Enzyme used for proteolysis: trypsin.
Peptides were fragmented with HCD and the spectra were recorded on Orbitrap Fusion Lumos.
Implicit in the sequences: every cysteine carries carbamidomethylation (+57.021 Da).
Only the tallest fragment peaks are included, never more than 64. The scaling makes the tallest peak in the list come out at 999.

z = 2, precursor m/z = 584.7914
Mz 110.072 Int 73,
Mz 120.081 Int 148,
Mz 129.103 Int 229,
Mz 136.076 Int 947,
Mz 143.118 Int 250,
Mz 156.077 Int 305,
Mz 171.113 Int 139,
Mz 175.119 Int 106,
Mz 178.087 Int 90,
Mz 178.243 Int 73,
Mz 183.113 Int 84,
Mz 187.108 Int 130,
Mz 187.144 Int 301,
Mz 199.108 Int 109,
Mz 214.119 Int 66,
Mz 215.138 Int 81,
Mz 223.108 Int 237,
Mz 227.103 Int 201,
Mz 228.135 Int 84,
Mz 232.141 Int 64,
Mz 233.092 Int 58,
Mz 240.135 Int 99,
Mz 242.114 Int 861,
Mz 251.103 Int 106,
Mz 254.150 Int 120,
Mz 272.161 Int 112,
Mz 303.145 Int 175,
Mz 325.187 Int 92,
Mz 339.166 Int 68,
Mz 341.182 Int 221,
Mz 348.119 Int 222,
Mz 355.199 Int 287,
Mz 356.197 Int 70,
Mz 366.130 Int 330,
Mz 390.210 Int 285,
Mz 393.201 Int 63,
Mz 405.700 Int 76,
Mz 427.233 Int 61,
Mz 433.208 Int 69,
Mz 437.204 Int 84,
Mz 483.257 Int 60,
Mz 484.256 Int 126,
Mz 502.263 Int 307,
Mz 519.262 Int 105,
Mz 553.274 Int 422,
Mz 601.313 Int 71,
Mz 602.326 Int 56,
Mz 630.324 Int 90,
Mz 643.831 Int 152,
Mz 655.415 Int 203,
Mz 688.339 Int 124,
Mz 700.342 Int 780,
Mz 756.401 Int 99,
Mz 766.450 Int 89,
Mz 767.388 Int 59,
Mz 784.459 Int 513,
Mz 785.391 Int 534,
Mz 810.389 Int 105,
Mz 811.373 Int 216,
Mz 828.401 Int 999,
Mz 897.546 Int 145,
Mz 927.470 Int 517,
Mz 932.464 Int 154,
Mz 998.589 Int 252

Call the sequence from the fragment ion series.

The 2+ precursor ion, m/z 584.7914, has neutral mass 1167.568 Da.

From the C-terminus, the y series, with water plus one proton (19.018) as its origin:
y1 175.119: +156.101 = R
y2 232.141: +57.022 = G
y4 390.210: +158.069 = possibly A + S, or G + T
y5 553.274: +163.064 = Y
y6 700.342: +147.068 = F
y7 828.401: +128.059 = Q
y8 927.470: +99.069 = V
What remains between the final y ion and the whole peptide (MH+)? 241.11 = an open gap

Reading from the N-terminal end, the b series starts at a proton (1.007):
b? 242.114: +241.107 = an open gap
b? 341.182: +99.068 = V

From these steps alone: [241.107 Da]VQFY[158.069 Da]GR.

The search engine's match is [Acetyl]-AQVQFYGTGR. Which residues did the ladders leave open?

[Acetyl]-AQ weighs 241.106, for the gap of 241.107.
GT weighs 158.069, for the gap of 158.069.
Its calculated mass is 1167.567 Da, and the precursor gives 1167.568.

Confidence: 99%
Annotated peaks: 120.081 [immonium F], 136.076 [immonium Y], 175.119 [y1], 214.119 [a2], 228.135 [QV internal], 232.141 [y2], 242.114 [b2], 341.182 [b3], 390.210 [y4], 405.700 [y7-H2O++], 519.262 [y9-H2O++], 553.274 [y5], 700.342 [y6], 810.389 [y7-H2O], 811.373 [y7-NH3], 828.401 [y7], 927.470 [y8]
Likely also present: AVTIEAPNLLK (2+, m/z 584.85): 171.113 [b2], 272.161 [b3], 655.415 [y6], 784.459 [y7], 897.546 [y8], 998.589 [y9]